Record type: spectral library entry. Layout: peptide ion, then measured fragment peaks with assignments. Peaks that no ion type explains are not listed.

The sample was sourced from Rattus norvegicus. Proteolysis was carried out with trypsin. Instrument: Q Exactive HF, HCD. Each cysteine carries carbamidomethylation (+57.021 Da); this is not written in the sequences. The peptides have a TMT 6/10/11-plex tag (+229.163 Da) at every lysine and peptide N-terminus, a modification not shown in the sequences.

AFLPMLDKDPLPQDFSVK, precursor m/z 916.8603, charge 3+
230.171,27 intact tag|301.207,10 b1|376.276,48 y1|448.278,14 b2|525.295,7 y7²⁺|
561.362,25 b3|562.373,9 y3|709.449,16 y4|745.429,60 b9²⁺|850.497,14 b11²⁺|
866.519,100 y11²⁺|929.492,5 int PMLDKD|1017.560,10 b7|1020.560,8 b14²⁺|1049.595,32 y7|
1094.612,14 y15²⁺|1259.718,29 y9
Confidence in the match: 99%

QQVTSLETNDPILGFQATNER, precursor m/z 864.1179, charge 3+
120.081,13 Imm-F|175.119,10 y1|230.170,100 intact tag|358.231,11 b1|585.357,9 b3|
686.398,11 b4|773.438,15 b5|886.520,16 b6|922.439,50 y8|1015.572,13 b7|
1035.522,22 y9|1245.658,17 y11|1345.671,12 b10
Confidence in the match: 99%